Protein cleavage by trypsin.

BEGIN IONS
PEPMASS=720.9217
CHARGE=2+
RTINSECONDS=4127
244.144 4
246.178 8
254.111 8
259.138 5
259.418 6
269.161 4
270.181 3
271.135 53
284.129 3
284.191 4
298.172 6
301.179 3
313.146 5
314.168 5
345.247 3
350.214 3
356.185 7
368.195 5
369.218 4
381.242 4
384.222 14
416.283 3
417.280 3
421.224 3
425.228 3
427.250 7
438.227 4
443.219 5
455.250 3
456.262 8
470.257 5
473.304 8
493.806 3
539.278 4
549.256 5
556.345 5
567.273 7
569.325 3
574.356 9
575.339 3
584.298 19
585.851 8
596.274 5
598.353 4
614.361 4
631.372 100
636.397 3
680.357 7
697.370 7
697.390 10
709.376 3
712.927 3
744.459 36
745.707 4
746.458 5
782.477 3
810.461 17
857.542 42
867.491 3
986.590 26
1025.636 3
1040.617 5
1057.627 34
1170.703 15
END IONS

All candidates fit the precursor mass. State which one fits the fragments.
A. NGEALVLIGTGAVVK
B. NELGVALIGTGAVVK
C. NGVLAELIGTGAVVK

Candidate C. A count of matched b and y ions gives 12 for A, 12 for B and 19 for C.

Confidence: 0.99
Ion assignments:
246.178,y2+
254.111,b3-NH3+
270.181,internal GVL
271.135,b3+
314.168,internal LAE
345.247,y3+
384.222,b4+
416.283,y4+
427.250,internal LAEL
438.227,b5-NH3+
455.250,b5+
473.304,y5+
493.806,y10++
556.345,y6-H2O+
567.273,b6-NH3+
574.356,y6+
584.298,b6+
585.851,y12++
614.361,y7-NH3+
631.372,y7+
680.357,b7-NH3+
697.390,b7+
744.459,y8+
782.477,a8+
810.461,b8+
857.542,y9+
867.491,b9+
986.590,y10+
1057.627,y11+
1170.703,y12+